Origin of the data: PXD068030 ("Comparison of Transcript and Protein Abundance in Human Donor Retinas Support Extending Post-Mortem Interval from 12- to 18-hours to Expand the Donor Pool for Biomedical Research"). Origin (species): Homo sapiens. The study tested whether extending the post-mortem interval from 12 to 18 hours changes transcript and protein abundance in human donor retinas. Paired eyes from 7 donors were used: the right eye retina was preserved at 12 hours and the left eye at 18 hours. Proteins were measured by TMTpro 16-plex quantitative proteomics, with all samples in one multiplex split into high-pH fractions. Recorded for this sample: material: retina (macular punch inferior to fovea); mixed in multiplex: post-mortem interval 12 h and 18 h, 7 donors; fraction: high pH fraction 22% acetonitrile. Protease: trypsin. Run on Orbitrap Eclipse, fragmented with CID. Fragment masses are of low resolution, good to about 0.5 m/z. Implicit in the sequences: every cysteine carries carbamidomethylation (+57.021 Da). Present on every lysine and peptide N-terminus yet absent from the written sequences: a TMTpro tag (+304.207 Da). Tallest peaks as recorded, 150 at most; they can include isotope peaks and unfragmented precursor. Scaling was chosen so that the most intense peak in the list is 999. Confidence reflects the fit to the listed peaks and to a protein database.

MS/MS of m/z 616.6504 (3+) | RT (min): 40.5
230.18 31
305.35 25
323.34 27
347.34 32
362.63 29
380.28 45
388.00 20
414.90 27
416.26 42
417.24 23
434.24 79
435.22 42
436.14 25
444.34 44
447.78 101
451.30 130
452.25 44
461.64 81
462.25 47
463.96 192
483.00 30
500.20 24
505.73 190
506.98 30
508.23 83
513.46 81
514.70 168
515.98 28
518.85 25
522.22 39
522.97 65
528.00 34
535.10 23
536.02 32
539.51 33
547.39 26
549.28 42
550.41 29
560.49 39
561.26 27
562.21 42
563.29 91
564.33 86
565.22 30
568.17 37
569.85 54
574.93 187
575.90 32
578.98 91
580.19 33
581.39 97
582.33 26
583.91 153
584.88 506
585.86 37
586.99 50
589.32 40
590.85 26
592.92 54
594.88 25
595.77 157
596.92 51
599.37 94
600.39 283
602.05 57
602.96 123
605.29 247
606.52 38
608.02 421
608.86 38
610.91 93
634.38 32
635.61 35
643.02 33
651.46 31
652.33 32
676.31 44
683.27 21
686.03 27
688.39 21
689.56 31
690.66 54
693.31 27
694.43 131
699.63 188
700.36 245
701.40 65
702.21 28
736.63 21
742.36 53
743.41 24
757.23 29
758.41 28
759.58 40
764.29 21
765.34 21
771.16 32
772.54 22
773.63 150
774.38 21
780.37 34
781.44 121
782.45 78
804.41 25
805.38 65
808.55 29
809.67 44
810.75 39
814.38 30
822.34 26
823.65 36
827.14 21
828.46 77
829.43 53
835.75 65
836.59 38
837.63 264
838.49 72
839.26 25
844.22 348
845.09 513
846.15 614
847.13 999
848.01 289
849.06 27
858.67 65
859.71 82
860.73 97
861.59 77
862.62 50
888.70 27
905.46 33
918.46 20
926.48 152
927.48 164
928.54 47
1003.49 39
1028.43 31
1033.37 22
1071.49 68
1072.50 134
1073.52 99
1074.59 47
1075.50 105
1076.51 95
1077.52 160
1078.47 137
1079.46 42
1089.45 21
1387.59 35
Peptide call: RPSNYPESYFQR (very strong)
Mods: only the fixed ones; Formula: C77[13C]7H123N21[15N]2O24; Error: +0.4 ppm; Bonds covered: 6 of 11; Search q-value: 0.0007; From protein: WASH complex subunit 5 (WASHC5, Q12768); Residues: 203-214; Taxon: Homo sapiens; Measured neutral mass: 1846.929 Da; Residues the ladder does not order: P2-N4, P6-E7, S8-F10
What each peak is:
y5: 700.36
y7: 926.48
y7^2+: 463.96
y8: 1089.45
y11: 1387.59
y11^2+: 694.43
b4: 759.58
b7^2+: 574.93
b10^2+: 773.63
b11^2+: 837.63
y8-17: 1072.50
parent-18^3+: 610.91
y5 13C: 701.40
y8-17 13C: 1073.52